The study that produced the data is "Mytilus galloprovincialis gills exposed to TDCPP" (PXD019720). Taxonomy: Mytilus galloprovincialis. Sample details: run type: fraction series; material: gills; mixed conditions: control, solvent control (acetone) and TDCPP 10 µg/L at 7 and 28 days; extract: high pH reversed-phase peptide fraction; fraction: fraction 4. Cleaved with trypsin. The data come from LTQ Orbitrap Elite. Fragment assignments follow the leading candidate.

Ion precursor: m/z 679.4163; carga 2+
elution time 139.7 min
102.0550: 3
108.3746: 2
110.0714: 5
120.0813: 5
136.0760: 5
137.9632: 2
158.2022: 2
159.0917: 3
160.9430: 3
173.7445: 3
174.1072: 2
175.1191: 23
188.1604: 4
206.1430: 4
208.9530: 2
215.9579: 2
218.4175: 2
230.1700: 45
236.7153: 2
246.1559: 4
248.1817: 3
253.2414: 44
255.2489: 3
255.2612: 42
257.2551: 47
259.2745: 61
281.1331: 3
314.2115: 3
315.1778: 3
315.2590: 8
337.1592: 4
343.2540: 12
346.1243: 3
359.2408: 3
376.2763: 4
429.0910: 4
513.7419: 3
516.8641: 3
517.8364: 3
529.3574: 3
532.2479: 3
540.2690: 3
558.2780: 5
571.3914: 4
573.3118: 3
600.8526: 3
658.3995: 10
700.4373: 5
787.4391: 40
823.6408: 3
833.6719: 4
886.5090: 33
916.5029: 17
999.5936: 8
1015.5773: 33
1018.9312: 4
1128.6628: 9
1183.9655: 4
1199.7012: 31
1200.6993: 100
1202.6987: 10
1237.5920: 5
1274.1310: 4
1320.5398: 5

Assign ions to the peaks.
230.17 → intact tag
787.44 → b5
886.51 → b6
1015.58 → y9
175.12 → y1
916.50 → y8
343.25 → b1
658.40 → b4
315.26 → a1
999.59 → b7
700.44 → y6
571.39 → y5
246.16 → y2
359.24 → y3
529.36 → b3
346.12 → int. SEE
102.06 → E immonium

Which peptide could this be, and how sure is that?
(tmt)-LVSEEVLLAR 0.99

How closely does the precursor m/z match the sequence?
That is an error of +0.1 ppm, since the calculated m/z is 679.4163.